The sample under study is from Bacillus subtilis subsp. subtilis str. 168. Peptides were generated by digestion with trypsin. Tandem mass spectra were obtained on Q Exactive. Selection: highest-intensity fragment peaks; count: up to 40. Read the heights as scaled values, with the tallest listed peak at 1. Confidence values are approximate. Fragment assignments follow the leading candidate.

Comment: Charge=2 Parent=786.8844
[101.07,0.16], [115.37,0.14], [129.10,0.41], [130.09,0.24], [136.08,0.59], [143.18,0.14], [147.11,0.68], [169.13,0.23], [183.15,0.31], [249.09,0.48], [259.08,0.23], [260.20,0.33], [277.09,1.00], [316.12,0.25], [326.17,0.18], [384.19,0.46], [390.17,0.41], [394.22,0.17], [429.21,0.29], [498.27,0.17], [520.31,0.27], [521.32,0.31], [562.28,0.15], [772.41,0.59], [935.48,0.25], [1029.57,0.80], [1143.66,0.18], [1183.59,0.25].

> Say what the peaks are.
* 147.11 = y(1)
* 562.28 = y(5)
* 772.41 = y(7)
* 935.48 = y(8)
* 1183.59 = y(10)
* 277.09 = b(2)
* 390.17 = b(3)
* 129.10 = y(1)-H2O
* 130.09 = y(1)-NH3
* 259.08 = b(2)-H2O
* 326.17 = b(3)-CH4SO
* 249.09 = a(2)
* 101.07 = immonium Q
* 136.08 = immonium Y

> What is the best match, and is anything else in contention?
M(+15.99)EITFYPLTDAQK
Confidence: 0.99

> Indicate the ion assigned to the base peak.
m/z 277.09: b(2), the first 2 residues (ME), charge 1+.